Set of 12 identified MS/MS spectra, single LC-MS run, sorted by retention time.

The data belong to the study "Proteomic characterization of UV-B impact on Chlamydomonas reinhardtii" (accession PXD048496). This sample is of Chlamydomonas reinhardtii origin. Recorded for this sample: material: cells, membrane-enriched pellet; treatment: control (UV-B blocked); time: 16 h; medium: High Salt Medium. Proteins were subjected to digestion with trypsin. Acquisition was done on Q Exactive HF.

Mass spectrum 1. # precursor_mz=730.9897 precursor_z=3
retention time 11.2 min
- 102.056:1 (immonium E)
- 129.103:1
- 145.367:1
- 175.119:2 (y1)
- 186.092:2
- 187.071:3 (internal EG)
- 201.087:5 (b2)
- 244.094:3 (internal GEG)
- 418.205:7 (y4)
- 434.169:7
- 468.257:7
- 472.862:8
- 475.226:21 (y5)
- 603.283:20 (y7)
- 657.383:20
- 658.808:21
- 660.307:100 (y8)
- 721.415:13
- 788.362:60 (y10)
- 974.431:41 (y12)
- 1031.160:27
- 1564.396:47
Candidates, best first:
- AEAGPASTSSSAAEGEGAGGAGGGER (highly likely, 90%)
Precursor error: +2.4 ppm
Protein: Mitochondrial ribonuclease P catalytic subunit (CHLRE_13g563850v5, A0A2K3CZ39)
Position in protein: 312-337
Species: Chlamydomonas reinhardtii
Stretches of unproven order: A1-E2, A3-E14, G15-E16, G17-A18, G20-A21, G23-E25

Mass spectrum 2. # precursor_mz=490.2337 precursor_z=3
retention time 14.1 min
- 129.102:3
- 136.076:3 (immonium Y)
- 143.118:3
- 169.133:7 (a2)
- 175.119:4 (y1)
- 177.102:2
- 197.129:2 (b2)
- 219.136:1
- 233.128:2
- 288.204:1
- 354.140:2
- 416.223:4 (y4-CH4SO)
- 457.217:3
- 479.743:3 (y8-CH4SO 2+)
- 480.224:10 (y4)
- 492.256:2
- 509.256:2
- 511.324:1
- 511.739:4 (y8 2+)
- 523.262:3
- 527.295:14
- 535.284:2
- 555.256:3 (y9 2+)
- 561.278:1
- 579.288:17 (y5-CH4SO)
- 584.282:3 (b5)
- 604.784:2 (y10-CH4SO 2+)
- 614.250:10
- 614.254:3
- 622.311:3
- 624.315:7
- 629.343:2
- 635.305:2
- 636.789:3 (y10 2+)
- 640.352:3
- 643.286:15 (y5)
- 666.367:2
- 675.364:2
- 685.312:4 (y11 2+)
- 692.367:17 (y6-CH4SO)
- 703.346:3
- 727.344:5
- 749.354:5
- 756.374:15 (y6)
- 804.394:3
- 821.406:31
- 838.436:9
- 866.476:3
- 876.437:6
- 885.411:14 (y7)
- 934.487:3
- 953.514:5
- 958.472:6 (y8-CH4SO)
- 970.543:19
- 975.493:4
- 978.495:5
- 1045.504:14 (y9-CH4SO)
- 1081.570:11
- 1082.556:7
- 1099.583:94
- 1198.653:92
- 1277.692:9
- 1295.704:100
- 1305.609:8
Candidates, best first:
- VPYSHELYAM[+15.9949]SR (highly likely, 90%)
Precursor error: -1.6 ppm
Protein: Putative NADH:ubiquinone oxidoreductase 12.5 kDa subunit (CHLRE_07g333900v5, Q6V504)
Position in protein: 8-19
Species: Chlamydomonas reinhardtii
Stretches of unproven order: A9-S11

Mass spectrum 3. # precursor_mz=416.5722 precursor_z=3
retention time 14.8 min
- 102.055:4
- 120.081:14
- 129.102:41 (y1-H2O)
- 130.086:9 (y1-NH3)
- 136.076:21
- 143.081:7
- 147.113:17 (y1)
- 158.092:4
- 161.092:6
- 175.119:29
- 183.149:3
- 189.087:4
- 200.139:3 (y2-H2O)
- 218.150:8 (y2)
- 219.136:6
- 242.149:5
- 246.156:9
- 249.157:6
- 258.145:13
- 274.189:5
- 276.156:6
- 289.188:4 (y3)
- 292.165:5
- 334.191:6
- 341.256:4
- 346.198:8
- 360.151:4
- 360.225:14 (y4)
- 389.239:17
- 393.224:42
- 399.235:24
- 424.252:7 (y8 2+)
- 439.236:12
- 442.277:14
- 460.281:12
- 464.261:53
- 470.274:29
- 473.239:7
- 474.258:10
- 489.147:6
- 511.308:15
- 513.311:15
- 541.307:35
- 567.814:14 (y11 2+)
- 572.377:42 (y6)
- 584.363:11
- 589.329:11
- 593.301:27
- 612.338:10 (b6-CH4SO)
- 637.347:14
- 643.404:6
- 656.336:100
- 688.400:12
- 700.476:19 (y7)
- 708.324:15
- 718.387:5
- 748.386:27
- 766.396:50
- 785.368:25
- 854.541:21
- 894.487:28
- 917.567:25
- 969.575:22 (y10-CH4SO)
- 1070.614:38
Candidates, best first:
- ITDAM[+15.9949]KLVAAAK (highly likely, 90%)
Precursor error: -0.6 ppm
Protein: ATP synthase gamma chain, chloroplastic (ATPC, P12113)
Position in protein: 53-64
Species: Chlamydomonas reinhardtii
Stretches of unproven order: T2-A4, L7-V8
Probably mixed in: RLEAADEAFAR [z=3] - 175.119 y1, 246.156 y2, 393.224 y3, 399.235 b3, 464.261 y4, 470.274 b4, 541.307 b5, 593.301 y5, 656.336 b6

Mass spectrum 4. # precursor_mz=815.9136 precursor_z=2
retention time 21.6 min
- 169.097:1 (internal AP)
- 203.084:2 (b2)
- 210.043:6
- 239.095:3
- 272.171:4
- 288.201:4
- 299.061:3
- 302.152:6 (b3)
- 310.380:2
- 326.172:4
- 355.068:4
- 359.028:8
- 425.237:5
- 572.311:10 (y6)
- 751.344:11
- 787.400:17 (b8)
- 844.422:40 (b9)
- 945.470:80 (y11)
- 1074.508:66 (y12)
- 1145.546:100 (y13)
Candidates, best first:
- AMVALAETGGSAPSAAAR (highly likely, 90%)
Precursor error: -1.1 ppm
Protein: Uncharacterized protein (CHLRE_06g278225v5, A0A2K3DP68)
Position in protein: 816-833
Species: Chlamydomonas reinhardtii
Stretches of unproven order: A1-M2, A4-L5, G10-A12, P13-R18

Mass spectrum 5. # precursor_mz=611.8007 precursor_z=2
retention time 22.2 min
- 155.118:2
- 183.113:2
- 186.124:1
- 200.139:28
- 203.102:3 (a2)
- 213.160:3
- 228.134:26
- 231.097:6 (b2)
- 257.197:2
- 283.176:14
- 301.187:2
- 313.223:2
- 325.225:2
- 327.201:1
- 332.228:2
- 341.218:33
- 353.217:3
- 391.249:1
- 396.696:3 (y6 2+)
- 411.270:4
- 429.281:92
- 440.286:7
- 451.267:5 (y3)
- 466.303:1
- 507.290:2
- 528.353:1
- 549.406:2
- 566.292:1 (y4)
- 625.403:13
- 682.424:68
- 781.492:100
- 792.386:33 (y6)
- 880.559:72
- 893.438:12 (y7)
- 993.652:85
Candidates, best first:
- TEVTPEDIYR (highly likely, 90%)
Precursor error: -0.7 ppm
Stretches of unproven order: T1-E2, P5-E6, I8-R10
Probably mixed in: NILVVGPVPGKK [z=2] - 228.134 b2, 332.228 y3, 341.218 b3, 429.281 y4, 440.286 b4, 528.353 y5, 625.403 y6, 682.424 y7, 781.492 y8, 880.559 y9

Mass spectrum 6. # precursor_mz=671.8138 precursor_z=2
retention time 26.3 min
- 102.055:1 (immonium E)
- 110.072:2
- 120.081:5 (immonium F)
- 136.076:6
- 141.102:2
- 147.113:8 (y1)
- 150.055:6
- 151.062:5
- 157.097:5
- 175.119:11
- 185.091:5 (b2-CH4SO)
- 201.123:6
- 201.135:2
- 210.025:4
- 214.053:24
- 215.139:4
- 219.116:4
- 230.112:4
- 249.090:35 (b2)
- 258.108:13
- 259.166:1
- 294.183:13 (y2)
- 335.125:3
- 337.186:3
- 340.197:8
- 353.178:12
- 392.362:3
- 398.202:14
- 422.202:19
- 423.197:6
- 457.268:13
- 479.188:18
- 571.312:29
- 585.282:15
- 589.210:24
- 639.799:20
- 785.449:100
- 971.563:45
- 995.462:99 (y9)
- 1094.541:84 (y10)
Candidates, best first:
- TM[+15.9949]VTDEGDAIFK (highly likely, 90%)
Precursor error: +0.6 ppm
Protein: S1 motif domain-containing protein (CHLRE_12g490000v5, A0A2K3D261)
Position in protein: 148-159
Species: Chlamydomonas reinhardtii
Stretches of unproven order: T1-M2, T4-I10

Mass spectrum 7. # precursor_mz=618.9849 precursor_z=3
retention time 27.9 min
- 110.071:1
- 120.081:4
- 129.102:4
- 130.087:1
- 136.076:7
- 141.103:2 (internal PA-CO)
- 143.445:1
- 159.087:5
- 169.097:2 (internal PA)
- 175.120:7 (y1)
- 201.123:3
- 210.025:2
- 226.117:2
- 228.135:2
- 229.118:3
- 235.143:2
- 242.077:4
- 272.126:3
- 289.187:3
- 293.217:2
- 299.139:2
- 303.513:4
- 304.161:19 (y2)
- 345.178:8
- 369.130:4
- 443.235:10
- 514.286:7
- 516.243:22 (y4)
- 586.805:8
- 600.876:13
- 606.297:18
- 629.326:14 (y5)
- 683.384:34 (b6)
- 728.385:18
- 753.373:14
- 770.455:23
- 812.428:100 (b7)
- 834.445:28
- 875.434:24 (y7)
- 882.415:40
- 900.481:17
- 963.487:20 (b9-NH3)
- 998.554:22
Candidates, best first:
- RQILGDEPAM[+15.9949]VLPDER (almost certain, 99%)
Precursor error: +1.3 ppm
Protein: Mitochondrial NADH:ubiquinone oxidoreductase 13 kDa subunit (CHLRE_03g204650v5, Q6QIV9)
Position in protein: 124-139
Species: Chlamydomonas reinhardtii
Stretches of unproven order: R1-D6, P8-A9, M10-V11, P13-D14

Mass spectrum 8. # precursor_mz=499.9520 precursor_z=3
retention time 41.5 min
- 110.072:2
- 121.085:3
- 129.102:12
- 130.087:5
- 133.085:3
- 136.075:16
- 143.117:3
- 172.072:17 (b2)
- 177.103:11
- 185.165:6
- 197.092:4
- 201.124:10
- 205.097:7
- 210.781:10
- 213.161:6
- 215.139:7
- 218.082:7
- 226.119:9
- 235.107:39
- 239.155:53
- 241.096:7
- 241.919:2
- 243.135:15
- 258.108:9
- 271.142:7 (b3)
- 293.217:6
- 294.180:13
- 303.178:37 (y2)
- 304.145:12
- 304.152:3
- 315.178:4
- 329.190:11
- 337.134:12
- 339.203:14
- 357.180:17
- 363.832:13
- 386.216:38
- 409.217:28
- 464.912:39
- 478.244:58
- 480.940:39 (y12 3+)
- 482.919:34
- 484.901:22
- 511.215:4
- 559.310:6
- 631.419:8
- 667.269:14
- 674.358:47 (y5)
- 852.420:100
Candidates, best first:
- GNVLEVLVQKDQR (highly likely, 85%)
- anything else (less likely, 15%)
Precursor error: +2.1 ppm
Protein: Uncharacterized protein (CHLRE_09g409350v5, A0A2K3DFI2)
Position in protein: 192-204
Species: Chlamydomonas reinhardtii
Stretches of unproven order: L4-V8, Q9-D11, Q12-R13

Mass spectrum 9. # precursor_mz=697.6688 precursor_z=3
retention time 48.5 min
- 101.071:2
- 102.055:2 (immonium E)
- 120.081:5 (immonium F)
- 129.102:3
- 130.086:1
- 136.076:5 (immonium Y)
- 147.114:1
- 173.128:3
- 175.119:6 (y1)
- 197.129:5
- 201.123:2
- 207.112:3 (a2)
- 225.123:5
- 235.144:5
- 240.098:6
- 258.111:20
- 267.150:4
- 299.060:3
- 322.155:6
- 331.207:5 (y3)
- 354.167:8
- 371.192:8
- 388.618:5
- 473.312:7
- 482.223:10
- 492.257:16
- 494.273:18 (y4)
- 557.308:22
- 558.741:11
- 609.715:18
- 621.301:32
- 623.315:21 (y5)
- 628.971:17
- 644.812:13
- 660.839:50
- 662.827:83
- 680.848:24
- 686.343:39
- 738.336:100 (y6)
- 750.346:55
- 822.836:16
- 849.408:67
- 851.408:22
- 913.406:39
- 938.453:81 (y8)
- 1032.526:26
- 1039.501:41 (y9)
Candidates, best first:
- FSSSKAEDSLTSLDEYVGR (highly likely, 90%)
Precursor error: +2.0 ppm
Protein: Heat shock protein 90C (HSP90C, Q66T67)
Position in protein: 518-536
Species: Chlamydomonas reinhardtii
Stretches of unproven order: F1-L10, S12-L13, V17-G18

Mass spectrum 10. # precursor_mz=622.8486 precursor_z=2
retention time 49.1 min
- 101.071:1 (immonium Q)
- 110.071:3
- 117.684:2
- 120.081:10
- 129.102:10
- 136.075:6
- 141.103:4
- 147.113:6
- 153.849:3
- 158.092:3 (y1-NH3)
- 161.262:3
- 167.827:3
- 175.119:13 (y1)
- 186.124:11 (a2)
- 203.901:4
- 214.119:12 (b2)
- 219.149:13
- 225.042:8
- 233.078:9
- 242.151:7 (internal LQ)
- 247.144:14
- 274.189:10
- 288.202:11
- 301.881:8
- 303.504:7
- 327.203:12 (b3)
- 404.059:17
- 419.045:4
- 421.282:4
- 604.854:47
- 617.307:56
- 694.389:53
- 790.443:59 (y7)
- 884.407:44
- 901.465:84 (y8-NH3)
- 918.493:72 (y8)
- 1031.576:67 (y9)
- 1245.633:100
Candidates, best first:
- NVLQILSSNTR (highly likely, 85%)
- anything else (less likely, 15%)
Precursor error: -4.7 ppm
Protein: Uncharacterized protein (CHLRE_10g418500v5, A0A2K3D906)
Position in protein: 134-144
Species: Chlamydomonas reinhardtii
Stretches of unproven order: N1-V2, I5-T10

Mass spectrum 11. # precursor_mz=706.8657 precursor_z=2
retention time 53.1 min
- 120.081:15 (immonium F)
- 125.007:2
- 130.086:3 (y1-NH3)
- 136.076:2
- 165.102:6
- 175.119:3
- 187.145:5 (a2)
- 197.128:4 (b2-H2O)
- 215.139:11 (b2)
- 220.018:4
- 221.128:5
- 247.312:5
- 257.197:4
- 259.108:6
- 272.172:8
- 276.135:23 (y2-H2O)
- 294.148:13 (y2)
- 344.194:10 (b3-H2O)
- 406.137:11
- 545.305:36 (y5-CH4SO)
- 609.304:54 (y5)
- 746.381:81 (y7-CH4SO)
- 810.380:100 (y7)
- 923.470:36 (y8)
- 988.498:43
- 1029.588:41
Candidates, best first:
- LTFQLSNPAFM[+15.9949]K (highly likely, 90%)
Precursor error: -0.1 ppm
Protein: Lumazine-binding domain-containing protein (CHLRE_06g296600v5, A8IPC9)
Position in protein: 121-132
Species: Chlamydomonas reinhardtii
Stretches of unproven order: L1-T2, F3-Q4, S6-N7, P8-F10, M11-K12

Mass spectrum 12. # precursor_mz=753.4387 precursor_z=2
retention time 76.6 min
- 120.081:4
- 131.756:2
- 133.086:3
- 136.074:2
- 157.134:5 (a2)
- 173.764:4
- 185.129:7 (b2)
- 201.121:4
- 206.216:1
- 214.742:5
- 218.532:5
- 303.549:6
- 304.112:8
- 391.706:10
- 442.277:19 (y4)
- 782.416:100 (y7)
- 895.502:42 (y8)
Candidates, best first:
- ALELLALPQDGLPR (highly likely, 90%)
Precursor error: +1.0 ppm
Protein: 18S rRNA (Guanine-N(7))-methyltransferase (CHLRE_09g398104v5, A0A2K3DES7)
Position in protein: 42-55
Species: Chlamydomonas reinhardtii
Stretches of unproven order: A1-L2, E3-A6, P8-D10, G11-R14